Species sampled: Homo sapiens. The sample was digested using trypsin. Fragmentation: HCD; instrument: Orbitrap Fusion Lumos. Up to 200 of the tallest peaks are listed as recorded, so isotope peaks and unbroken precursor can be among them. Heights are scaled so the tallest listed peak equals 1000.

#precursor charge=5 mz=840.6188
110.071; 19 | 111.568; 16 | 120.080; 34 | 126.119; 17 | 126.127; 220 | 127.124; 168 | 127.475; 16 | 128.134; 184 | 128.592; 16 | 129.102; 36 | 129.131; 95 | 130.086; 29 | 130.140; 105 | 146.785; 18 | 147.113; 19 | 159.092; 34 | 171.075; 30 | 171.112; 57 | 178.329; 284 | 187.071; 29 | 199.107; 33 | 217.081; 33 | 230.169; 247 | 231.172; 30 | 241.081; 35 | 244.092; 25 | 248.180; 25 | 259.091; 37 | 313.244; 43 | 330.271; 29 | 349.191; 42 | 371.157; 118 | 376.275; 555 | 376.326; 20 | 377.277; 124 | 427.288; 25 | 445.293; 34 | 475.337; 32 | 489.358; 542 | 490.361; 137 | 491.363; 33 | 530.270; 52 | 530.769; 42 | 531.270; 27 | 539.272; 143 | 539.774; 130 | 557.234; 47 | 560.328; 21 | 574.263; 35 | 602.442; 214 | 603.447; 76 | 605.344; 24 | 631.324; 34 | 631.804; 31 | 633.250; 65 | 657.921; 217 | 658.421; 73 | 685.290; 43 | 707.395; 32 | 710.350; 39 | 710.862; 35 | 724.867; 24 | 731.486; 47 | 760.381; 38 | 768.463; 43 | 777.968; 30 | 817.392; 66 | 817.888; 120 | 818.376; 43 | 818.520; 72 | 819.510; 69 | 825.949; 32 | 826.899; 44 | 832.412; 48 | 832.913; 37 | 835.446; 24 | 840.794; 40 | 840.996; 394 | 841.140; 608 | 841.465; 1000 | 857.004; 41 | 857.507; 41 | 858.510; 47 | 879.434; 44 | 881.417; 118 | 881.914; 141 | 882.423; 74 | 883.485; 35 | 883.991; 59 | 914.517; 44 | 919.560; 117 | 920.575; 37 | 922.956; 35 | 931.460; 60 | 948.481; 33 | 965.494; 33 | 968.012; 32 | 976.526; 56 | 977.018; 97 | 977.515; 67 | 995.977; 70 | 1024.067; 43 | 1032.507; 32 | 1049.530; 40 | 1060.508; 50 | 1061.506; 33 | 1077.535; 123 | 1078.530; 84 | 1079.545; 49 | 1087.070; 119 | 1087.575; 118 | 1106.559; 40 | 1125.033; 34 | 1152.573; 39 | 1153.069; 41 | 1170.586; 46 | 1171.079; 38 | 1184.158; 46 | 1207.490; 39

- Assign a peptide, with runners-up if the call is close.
  PTGDFDSK(tmt)PSWADQVEEEGEDDK(tmt)C(cam)VTSELLK(tmt)
How sure: 0.99

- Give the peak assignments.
  376.28 -> y1, 489.36 -> y2, 602.44 -> y3, 731.49 -> y4, 818.52 -> y5, 919.56 -> y6, 768.46 -> y9++, 883.49 -> y11++, 976.53 -> y13++, 199.11 -> b2, 371.16 -> b4, 633.25 -> b6, 1077.54 -> b8, 539.27 -> b8++, 631.32 -> b10++, 817.39 -> b13++, 881.42 -> b14++, 968.01 -> y13-NH3++, 1060.51 -> b8-NH3, 530.27 -> b8-H2O++, 171.11 -> a2, 187.07 -> int AD, 217.08 -> int SE, 241.08 -> int EE-H2O, 244.09 -> int DQ, 259.09 -> int EE, 427.29 -> int SK(tmt)-H2O, 445.29 -> int SK(tmt), 557.23 -> int PSWAD, 685.29 -> int PSWADQ, 707.40 -> int FDSK(tmt), 120.08 -> immonium F, 159.09 -> immonium W, 230.17 -> whole tag, 126.12 -> reporter, 126.13 -> reporter, 127.12 -> reporter, 128.13 -> reporter, 129.13 -> reporter, 130.14 -> reporter, 231.17 -> whole tag iso1, 377.28 -> y1 iso1, 490.36 -> y2 iso1, 491.36 -> y2 iso2, 530.77 -> b8-H2O++ iso1, 531.27 -> b8-H2O++ iso2, 539.77 -> b8++ iso1, 603.45 -> y3 iso1, 817.89 -> b13++ iso1, 881.91 -> b14++ iso1, 882.42 -> b14++ iso2, 883.99 -> y11++ iso1, 1061.51 -> b8-NH3 iso1, 1078.53 -> b8 iso1

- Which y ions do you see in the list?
  y1, y2, y3, y4, y5, y6, y9, y11 and y13.

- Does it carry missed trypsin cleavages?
  Cleavage did not occur after K23; the total is 1.

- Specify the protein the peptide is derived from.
  Eukaryotic translation initiation factor 3 subunit G (EIF3G, O75821), residues 2 to 32.

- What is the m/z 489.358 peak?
  The ion at m/z 489.358 is y2, corresponding to the last 2 residues (LK), charge 1+.